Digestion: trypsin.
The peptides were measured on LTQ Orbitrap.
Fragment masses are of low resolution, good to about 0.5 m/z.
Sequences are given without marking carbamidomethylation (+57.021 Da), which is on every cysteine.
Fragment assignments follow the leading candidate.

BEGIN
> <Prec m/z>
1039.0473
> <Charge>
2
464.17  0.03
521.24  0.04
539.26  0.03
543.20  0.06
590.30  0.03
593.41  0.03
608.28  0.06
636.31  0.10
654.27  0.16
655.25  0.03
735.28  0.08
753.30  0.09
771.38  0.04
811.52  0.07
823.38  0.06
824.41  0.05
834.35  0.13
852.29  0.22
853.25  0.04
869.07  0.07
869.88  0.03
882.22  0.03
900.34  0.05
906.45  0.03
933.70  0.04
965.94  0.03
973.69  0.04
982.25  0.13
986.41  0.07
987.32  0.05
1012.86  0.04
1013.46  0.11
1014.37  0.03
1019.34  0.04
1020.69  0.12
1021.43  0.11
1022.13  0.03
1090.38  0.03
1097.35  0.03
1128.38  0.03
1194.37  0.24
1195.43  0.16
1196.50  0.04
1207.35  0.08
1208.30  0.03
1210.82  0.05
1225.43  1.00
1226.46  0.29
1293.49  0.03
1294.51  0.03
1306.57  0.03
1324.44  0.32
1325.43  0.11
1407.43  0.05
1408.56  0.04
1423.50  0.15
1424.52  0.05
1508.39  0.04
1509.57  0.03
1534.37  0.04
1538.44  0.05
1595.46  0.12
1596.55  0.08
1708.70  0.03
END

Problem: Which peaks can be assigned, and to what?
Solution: y5 (543.20), y7 (771.38), y8 (900.34), y9 (1013.46), y10 (1128.38), y11 (1225.43), y12 (1324.44), y13 (1423.50), y15 (1595.46), b6 (539.26), b7 (654.27), b8 (753.30), b9 (852.29), y8-H2O (882.22), y11-H2O (1207.35), b5-H2O (464.17), b6-H2O (521.24), b7-H2O (636.31), b8-H2O (735.28), b9-H2O (834.35), b7 M+1 (655.25), b9 M+1 (853.25), y9 M+1 (1014.37), y11-H2O M+1 (1208.30), y11 M+1 (1226.46), y12 M+1 (1325.43), y13 M+1 (1424.52), y15 M+1 (1596.55)

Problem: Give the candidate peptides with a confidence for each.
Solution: PGLTLGDVVPDLELDTTHGK
Assignment confidence: very strong, 99%
Other candidates: none in contention

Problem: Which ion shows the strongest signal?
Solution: It is y11 at m/z 1225.43: the last 11 residues (PDLELDTTHGK), charge 1+.